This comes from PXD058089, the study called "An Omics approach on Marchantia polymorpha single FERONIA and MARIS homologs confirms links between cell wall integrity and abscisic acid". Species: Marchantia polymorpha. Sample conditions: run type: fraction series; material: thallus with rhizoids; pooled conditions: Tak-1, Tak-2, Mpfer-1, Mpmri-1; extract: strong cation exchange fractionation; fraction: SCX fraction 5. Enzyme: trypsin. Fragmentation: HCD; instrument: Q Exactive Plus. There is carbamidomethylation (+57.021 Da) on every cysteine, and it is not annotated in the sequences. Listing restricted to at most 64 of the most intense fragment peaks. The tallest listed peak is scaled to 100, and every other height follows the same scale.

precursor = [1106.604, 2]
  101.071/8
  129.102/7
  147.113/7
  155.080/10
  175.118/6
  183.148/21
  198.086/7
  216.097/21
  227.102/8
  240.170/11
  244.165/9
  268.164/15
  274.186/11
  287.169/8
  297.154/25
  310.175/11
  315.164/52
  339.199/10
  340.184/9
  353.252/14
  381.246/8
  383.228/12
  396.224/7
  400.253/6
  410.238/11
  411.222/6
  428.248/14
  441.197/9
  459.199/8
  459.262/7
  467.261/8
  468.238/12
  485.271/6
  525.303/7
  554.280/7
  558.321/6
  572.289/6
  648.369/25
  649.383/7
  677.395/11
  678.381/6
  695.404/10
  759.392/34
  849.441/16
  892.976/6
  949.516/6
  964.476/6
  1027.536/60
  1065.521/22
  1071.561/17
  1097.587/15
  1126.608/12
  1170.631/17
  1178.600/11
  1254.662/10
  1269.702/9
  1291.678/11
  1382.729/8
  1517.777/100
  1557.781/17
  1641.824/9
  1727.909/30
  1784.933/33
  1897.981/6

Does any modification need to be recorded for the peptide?
No modifications to list.

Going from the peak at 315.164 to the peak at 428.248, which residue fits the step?
The spacing comes out at 113.084. That corresponds to leucine or isoleucine (L/I), residue mass 113.084.

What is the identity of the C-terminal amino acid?
K, that is, lysine.

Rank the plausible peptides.
QSVIGPIPELITDSNPQLYK 90%

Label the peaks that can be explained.
101.071 [a1] | 129.102 [y1-H2O] | 147.113 [y1] | 155.080 [int. GP] | 198.086 [b2-H2O] | 216.097 [b2] | 227.102 [int. PE] | 268.164 [int. IGP] | 287.169 [a3] | 297.154 [b3-H2O] | 310.175 [y2] | 315.164 [b3] | 339.199 [int. PQL] | 340.184 [int. IPE] | 381.246 [int. IGPI] | 400.253 [a4] | 410.238 [b4-H2O] | 411.222 [b4-NH3] | 428.248 [b4] | 467.261 [b5-H2O] | 485.271 [b5] | 648.369 [y5] | 677.395 [b7-H2O] | 678.381 [b7-NH3] | 695.404 [b7] | 759.392 [y13^2] | 849.441 [y7] | 892.976 [y16^2] | 949.516 [y17^2] | 964.476 [y8] | 1065.521 [y9] | 1097.587 [p-H2O^2] | 1178.600 [y10] | 1291.678 [y11] | 1517.777 [y13] | 1727.909 [y15] | 1784.933 [y16]